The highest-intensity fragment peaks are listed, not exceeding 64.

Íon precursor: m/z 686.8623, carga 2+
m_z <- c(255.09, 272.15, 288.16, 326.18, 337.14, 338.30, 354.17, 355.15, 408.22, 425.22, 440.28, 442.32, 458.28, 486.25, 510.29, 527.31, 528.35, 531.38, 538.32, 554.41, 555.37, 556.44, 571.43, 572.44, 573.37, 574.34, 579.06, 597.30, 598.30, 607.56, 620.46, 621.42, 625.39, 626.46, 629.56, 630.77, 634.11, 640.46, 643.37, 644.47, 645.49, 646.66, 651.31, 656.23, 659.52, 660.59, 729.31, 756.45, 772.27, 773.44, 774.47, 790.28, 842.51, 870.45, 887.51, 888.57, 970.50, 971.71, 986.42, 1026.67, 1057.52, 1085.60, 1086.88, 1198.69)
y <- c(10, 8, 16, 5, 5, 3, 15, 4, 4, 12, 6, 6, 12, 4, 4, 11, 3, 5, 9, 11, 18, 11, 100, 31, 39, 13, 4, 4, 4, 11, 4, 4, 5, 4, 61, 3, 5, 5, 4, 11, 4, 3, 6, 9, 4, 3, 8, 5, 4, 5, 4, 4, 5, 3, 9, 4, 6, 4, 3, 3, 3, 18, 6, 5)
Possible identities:
1) DTIRNELNELR (prob. 0.99)
Calculated monoisotopic mass: 1371.7106 Da; Bonds covered: 8 of 10; Taxon: Schizosaccharomyces pombe; Neutral mass: 1371.710 Da; Order taken from the database: I3-R4, N8-E9
Ions assigned:
288.16: y2
458.28: a4
486.25: b4
531.38: y4
579.06: y9++
629.56: y10++
644.47: y5
645.49: y5 isotope
729.31: b6
756.45: y6-NH3
773.44: y6
842.51: b7
870.45: y7-NH3
887.51: y7
888.57: y7 isotope
1057.52: a9
1085.60: b9
1198.69: b10

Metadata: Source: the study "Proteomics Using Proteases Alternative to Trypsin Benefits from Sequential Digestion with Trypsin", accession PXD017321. Origin (species): Schizosaccharomyces pombe OY26. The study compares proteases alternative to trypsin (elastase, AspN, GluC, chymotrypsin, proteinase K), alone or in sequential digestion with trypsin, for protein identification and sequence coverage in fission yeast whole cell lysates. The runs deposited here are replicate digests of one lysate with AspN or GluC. Sample details: strain: oy26; material: whole cell lysate; extract: in-gel digest with AspN. Peptides were generated by digestion with Asp-N. Note that the data were acquired on LTQ Orbitrap Elite with CID fragmentation. Fragment m/z values are accurate only to about 0.5.